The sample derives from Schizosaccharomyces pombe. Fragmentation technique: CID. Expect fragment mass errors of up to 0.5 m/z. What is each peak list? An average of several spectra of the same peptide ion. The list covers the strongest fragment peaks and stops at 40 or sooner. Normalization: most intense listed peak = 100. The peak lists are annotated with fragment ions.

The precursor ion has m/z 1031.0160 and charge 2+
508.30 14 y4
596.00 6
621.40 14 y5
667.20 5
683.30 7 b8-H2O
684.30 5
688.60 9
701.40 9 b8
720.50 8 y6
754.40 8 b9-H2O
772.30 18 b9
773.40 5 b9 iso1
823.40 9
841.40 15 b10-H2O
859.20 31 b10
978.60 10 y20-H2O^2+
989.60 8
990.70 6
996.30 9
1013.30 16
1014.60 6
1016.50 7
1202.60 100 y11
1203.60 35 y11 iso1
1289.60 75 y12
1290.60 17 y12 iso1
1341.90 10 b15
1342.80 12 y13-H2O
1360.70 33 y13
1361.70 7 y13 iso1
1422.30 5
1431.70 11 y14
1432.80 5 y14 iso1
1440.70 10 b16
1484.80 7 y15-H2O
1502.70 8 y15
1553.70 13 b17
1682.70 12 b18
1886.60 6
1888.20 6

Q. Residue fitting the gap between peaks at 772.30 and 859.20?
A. Between the peaks lies a gap of 86.90, matching serine (S), for which the residue mass is 87.03.

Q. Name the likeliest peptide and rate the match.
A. SSAEIAAAASPDGNVVIEGFR (very strong, 99%)

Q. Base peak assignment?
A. m/z 1202.60 corresponds to y11, i.e. the last 11 residues (PDGNVVIEGFR), charge 1+.